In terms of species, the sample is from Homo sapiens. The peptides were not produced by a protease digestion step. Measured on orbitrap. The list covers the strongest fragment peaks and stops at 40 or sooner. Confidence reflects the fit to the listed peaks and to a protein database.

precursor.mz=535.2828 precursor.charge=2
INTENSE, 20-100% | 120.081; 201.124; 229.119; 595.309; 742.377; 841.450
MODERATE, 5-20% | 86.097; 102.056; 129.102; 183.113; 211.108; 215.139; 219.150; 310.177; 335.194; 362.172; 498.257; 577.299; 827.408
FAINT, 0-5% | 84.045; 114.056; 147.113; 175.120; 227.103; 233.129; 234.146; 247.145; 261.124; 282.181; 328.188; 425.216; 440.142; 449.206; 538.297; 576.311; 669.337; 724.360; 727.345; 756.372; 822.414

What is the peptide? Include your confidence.
EVVFPYTSK
Conf.: 0.99

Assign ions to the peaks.
147.113: y1+; 234.146: y2+; 335.194: y3+; 498.257: y4+; 595.309: y5+; 742.377: y6+; 841.450: y7+; 229.119: b2+; 328.188: b3+; 129.102: y1-H2O+; 577.299: y5-H2O+; 211.108: b2-H2O+; 310.177: b3-H2O+; 102.056: a1+; 201.124: a2+; 219.150: internal VF-CO; 233.129: internal PY-CO; 247.145: internal VF; 261.124: internal PY; 362.172: internal PYT; 449.206: internal PYTS; 84.045: imm E-H2O; 120.081: imm F